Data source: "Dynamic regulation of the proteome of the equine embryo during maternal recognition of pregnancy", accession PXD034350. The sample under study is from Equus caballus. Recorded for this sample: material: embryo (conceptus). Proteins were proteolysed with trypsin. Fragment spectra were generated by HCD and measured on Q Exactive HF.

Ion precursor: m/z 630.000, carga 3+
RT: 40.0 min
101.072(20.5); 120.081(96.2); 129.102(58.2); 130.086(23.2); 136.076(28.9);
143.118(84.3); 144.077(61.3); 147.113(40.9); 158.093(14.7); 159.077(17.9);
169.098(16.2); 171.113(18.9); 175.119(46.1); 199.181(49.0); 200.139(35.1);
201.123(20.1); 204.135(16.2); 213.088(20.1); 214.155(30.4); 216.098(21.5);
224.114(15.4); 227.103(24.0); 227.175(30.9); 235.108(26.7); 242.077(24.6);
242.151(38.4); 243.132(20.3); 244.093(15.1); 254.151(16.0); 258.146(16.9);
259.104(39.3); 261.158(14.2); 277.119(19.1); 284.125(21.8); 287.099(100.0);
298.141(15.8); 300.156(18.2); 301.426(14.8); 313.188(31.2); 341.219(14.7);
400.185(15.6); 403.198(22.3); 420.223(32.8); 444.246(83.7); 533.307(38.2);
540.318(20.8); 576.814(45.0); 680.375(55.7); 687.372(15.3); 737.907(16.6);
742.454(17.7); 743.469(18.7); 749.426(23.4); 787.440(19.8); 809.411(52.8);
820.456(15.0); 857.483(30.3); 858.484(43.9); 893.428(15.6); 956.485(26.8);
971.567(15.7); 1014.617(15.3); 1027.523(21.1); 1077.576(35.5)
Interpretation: (cam)-LAALNPESNTAGLDVFAK - tentative, 40% / none of these - tentative, 60%
Neutral mass: 1886.978 Da
Interpreted peaks: 120.081 (imm. F), 129.102 (y1-H2O), 130.086 (y1-NH3), 143.118 (a1), 147.113 (y1), 171.113 (b1), 200.139 (y2-H2O), 201.123 (y2-NH3), 214.155 (a2), 242.151 (b2), 313.188 (b3), 540.318 (b5), 749.426 (y7), 820.456 (y8)